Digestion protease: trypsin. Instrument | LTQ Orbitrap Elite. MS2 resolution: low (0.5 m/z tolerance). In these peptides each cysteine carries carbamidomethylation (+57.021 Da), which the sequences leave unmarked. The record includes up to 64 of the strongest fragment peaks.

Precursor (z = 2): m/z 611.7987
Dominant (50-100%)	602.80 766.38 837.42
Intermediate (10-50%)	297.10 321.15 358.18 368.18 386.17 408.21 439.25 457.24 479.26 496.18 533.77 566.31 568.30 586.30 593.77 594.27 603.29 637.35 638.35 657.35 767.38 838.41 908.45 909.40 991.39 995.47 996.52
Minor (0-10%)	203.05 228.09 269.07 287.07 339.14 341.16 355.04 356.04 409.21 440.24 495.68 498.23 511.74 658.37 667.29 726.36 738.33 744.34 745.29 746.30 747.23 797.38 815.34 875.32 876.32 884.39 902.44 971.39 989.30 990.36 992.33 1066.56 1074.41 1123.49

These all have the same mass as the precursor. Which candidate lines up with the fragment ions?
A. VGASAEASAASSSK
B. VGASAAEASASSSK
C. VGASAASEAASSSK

B
b and y ions matched in the spectrum: 19 for A, 22 for B and 18 for C.

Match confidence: 99%
Annotated peaks:
  228.09 b3+
  297.10 b4-H2O+
  321.15 y3+
  358.18 a5+
  368.18 b5-H2O+
  386.17 b5+
  408.21 y4+
  409.21 y4+ 13C
  439.25 b6-H2O+
  457.24 b6+
  479.26 y5+
  498.23 y11++
  533.77 y12++
  566.31 y6+
  568.30 b7-H2O+
  586.30 b7+
  602.80 precursor-H2O++
  637.35 y7+
  638.35 y7+ 13C
  657.35 b8+
  658.37 b8+ 13C
  726.36 b9-H2O+
  744.34 b9+
  745.29 b9+ 13C
  766.38 y8+
  767.38 y8+ 13C
  797.38 b10-H2O+
  815.34 b10+
  837.42 y9+
  838.41 y9+ 13C
  884.39 b11-H2O+
  902.44 b11+
  908.45 y10+
  909.40 y10+ 13C
  971.39 b12-H2O+
  995.47 y11+
  996.52 y11+ 13C
  1066.56 y12+
  1123.49 y13+